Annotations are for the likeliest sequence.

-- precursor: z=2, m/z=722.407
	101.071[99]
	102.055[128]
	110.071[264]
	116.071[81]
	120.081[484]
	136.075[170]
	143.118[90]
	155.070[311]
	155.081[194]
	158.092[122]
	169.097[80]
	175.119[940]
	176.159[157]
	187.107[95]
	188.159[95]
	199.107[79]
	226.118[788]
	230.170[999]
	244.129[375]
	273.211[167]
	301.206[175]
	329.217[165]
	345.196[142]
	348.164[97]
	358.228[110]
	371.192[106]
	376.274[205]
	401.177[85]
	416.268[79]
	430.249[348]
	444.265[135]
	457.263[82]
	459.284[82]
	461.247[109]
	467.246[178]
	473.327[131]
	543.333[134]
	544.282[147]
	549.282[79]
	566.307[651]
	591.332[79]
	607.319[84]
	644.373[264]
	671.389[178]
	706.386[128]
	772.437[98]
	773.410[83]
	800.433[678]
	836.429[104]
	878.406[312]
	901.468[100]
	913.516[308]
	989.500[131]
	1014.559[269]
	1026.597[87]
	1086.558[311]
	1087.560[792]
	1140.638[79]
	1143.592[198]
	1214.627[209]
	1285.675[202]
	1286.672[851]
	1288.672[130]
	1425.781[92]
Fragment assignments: 175.119 is y1 +R, 644.373 is y5, 773.410 is y6 +E, 901.468 is y7 +Q, 1014.559 is y8 +L, 1143.592 is y9 +E, 301.206 is b1 +[+229.1629]-A, 430.249 is b2 +E, 543.333 is b3 +L, 671.389 is b4 +Q, 800.433 is b5 +E, 913.516 is b6 +I, 1026.597 is b7 +L, 1140.638 is b8 +N, 158.092 is y1-NH3, 401.177 is y3-NH3, 273.211 is a1, 772.437 is a5, 371.192 is internal ELQ, 101.071 is immonium Q, 102.055 is immonium E, 230.170 is intact tag
Potential peptides:
* [+229.1629]-AELQEILNER - 99%
PTMs: a TMT 6/10/11-plex tag on the N-terminus; Calculated monoisotopic mass: 1442.7932 Da; Explained intensity: 38%; Cleavages seen: 9 of 9; Protein match: RILP-like protein 2 (NEMVEDRAFT_v1g226967, A7S9D5); Organism: Nematostella vectensis; Stretches of unproven order: none

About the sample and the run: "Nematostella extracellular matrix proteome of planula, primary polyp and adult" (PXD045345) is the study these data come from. The sample analysed here came from Nematostella vectensis. Recorded for this sample: material: decellularized mesoglea (extracellular matrix). Proteolysis: trypsin. Acquisition instrument: Q Exactive.